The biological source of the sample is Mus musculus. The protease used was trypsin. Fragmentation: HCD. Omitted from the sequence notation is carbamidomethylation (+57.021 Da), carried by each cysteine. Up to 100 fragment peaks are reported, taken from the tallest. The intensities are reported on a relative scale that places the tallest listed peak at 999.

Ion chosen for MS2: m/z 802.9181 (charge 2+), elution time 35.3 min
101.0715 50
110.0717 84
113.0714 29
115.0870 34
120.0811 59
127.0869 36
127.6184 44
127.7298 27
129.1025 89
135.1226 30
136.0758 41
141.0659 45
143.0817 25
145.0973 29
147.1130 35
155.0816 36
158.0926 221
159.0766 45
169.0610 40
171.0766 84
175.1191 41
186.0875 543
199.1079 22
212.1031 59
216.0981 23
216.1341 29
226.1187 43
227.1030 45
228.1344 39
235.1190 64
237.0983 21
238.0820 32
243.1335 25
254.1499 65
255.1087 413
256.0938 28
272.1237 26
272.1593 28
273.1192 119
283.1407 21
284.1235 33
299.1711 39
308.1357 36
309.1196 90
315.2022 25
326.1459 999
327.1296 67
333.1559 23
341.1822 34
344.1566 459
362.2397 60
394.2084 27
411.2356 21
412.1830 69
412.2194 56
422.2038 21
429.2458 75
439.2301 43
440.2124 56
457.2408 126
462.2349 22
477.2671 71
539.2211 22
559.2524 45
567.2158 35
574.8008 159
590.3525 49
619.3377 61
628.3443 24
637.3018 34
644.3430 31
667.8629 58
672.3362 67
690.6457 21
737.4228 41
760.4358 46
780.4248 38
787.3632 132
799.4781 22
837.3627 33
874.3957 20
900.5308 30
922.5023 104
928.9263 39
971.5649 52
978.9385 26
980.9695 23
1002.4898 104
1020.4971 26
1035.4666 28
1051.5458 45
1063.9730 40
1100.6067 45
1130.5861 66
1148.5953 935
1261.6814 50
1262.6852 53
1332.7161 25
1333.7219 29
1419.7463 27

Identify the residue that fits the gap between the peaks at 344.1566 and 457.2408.
Peak-to-peak difference 113.0842; matches leucine or isoleucine (L/I), residue mass 113.0841.

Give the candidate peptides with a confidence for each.
NASAIPEGQFIDSKK
Match confidence: almost certain

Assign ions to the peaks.
101.0715 → Q immonium
120.0811 → F immonium
129.1025 → y1-H2O
141.0659 → internal AS-H2O
147.1130 → y1
158.0926 → a2
159.0766 → internal AS
169.0610 → b2-NH3
186.0875 → b2
199.1079 → internal PE-CO
216.1341 → internal SK
227.1030 → internal PE
254.1499 → internal SAI-H2O
255.1087 → b3-H2O
256.0938 → b3-NH3
272.1593 → internal SAI
273.1192 → b3
284.1235 → internal PEG
326.1459 → b4-H2O
327.1296 → b4-NH3
333.1559 → internal GQF
344.1566 → b4
362.2397 → y3
412.1830 → internal PEGQ
429.2458 → a5
439.2301 → b5-H2O
440.2124 → b5-NH3
457.2408 → b5
477.2671 → y4
559.2524 → internal PEGQF
574.8008 → y10++
590.3525 → y5
672.3362 → internal PEGQFI
737.4228 → y6
922.5023 → y8
1051.5458 → y9
1130.5861 → y10-H2O
1148.5953 → y10
1261.6814 → y11
1262.6852 → y11 M+1
1332.7161 → y12
1333.7219 → y12 M+1
1419.7463 → y13

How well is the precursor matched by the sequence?
Calculated m/z 802.9176 implies an error of +0.7 ppm.

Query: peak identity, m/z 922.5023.
The ion y8 gives the peak at m/z 922.5023; it corresponds to the last 8 residues (GQFIDSKK), charge 1+.

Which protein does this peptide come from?
Myosin-3 (Myh3, P13541), residues 727 to 741 (shared; other genes: 3).

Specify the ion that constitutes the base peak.
m/z 326.1459 is assigned as b4-H2O, that is, the first 4 residues (NASA), charge 1+ after loss of water.